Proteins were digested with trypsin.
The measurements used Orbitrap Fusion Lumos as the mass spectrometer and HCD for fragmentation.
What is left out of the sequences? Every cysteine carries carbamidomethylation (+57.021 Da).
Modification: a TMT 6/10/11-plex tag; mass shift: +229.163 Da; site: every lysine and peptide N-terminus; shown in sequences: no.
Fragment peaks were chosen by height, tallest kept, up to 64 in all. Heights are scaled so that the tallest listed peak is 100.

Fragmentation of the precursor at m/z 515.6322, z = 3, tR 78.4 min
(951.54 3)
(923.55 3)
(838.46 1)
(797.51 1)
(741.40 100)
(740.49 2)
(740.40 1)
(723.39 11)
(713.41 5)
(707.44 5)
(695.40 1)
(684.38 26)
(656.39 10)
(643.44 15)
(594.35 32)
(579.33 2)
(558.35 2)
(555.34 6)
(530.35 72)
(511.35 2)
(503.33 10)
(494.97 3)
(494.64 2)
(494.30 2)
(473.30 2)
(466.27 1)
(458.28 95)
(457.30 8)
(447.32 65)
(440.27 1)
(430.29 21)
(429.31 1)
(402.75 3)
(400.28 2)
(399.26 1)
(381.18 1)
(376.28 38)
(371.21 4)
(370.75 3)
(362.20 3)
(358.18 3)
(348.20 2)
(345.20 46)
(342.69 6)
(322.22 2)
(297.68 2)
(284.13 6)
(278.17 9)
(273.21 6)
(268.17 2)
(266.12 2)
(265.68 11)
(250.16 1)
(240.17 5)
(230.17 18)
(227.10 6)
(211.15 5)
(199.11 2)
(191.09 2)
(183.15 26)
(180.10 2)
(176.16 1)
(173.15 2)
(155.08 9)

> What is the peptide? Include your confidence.
  DIPEGPIM[Oxidation]AK, probability 99%

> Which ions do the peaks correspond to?
155.08: internal-GP | 183.15: internal-IP-CO | 199.11: internal-PE-CO | 211.15: internal-IP | 227.10: internal-PE | 230.17: cleaved tag | 265.68: y3-CH4SO++ | 266.12: internal-PEG-H2O | 268.17: internal-GPI | 284.13: internal-PEG | 297.68: y3++ | 345.20: b1+ | 358.18: internal-PIM[Oxidation] | 370.75: y5-CH4SO++ | 376.28: y1+ | 381.18: internal-PEGP | 402.75: y5++ | 429.31: y2-H2O+ | 430.29: a2+ | 440.27: b2-H2O+ | 447.32: y2+ | 458.28: b2+ | 494.30: precursor-CH4SO+++ | 494.64: precursor-CH4SO+++ iso1 | 494.97: precursor-CH4SO+++ iso2 | 530.35: y3-CH4SO+ | 555.34: b3+ | 594.35: y3+ | 643.44: y4-CH4SO+ | 656.39: a4+ | 684.38: b4+ | 707.44: y4+ | 713.41: a5+ | 723.39: b5-H2O+ | 740.49: y5-CH4SO+ | 741.40: b5+ | 797.51: y6-CH4SO+ | 838.46: b6+ | 923.55: a7+ | 951.54: b7+